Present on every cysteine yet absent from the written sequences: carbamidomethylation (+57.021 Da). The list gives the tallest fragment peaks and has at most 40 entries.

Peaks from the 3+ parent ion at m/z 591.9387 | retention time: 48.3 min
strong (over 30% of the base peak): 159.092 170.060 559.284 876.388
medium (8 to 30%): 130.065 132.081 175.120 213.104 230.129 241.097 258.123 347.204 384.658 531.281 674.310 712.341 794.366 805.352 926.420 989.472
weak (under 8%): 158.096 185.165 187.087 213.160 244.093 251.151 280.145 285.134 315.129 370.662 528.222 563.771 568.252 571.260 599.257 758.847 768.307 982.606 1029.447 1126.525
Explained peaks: 175.12 -> y1 +R; 347.20 -> y3 +TA; 559.28 -> y5 +PD; 280.15 -> y5^2+; 674.31 -> y6 +D; 805.35 -> y7 +M; 876.39 -> y8 +A; 989.47 -> y9 +L; 1126.53 -> y10 +H; 563.77 -> y10^2+; 758.85 -> y13^2+ +DQF; 794.37 -> y14^2+ +A; 258.12 -> b2 +WA; 768.31 -> b6-NH3; 384.66 -> b6-NH3^2+; 599.26 -> b10-H2O^2+; 230.13 -> a2; 244.09 -> internal DQ; 251.15 -> internal HL; 285.13 -> internal FH; 315.13 -> internal ADQ; 528.22 -> internal DQFH; 159.09 -> immonium W
Ranking:
- WADQFHLAMDPDTAR: almost certain, 99%
Modified residues: none
Formula: C78H112N22O24S
Calculated monoisotopic mass: 1772.7941 Da
Explained intensity: 67%
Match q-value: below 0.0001
From protein: Phosphomethylpyrimidine synthase (thiC, Q0RSJ3)
Position in protein: 536-550
Protein's organism: Frankia alni
Neutral mass: 1772.794 Da

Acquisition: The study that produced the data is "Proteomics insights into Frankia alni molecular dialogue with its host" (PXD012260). Sample from Frankia alni ACN14a. Proteins were digested with trypsin. Instrument for these spectra: Q Exactive.